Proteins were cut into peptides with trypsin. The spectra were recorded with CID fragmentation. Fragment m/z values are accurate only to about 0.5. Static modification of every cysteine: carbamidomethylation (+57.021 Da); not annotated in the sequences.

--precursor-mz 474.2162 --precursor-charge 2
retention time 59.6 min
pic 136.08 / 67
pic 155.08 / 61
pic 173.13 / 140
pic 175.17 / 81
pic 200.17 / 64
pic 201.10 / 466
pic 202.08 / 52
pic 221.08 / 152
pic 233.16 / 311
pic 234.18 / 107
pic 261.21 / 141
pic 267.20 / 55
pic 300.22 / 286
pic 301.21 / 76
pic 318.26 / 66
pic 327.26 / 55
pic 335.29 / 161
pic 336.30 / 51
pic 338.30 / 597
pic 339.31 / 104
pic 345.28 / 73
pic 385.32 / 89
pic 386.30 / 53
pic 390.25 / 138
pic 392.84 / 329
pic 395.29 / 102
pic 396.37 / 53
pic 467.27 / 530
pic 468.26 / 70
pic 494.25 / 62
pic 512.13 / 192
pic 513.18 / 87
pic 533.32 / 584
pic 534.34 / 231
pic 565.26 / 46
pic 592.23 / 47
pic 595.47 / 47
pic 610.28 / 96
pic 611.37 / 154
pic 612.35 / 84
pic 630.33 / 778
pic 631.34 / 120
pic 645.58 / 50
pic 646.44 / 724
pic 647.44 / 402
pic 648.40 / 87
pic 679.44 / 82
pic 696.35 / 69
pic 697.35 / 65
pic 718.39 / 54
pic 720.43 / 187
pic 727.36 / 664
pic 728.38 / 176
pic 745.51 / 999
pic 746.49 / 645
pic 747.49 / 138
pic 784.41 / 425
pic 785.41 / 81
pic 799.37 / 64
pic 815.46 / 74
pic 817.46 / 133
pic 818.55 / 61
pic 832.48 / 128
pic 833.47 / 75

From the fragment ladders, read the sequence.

The uncharged mass of the precursor at m/z 474.2162 (2+) is 946.418 Da.

y series, C-terminal residue first, counted from water plus a proton (19.018):
y1 175.17: +156.15 = R
y2 338.30: +163.13 = Y
y3 467.27: +128.97 = E
y4 630.33: +163.06 = Y
y5 727.36: +97.03 = P
y6 784.41: +57.05 = G
Last y ion to whole peptide (MH+): 163.02 = Y

b ladder as read from the N-terminus, with a proton (1.007) as the base:
b2 221.08: +220.07 = a gap that fits G + Y (order open)
b3 318.26: +97.18 = P
b5 610.28: +292.02 = a gap that fits E + Y (order open)
Step from the last b ion to MH+ less water: 319.13 = a gap that fits R + Y (order open)

Record: peptide YGPYEYR, matched; mass 946.418 Da, calculated.

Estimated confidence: 99%
Interpreted peaks: 175.17 y1 +R | 338.30 y2 +Y | 467.27 y3 +E | 630.33 y4 +Y | 727.36 y5 +P | 784.41 y6 +G | 392.84 y6^2 | 221.08 b2 +YG | 318.26 b3 +P | 610.28 b5 +YE | 300.22 b3-18 | 592.23 b5-18 | 468.26 y3 iso1 | 631.34 y4 iso1 | 728.38 y5 iso1 | 785.41 y6 iso1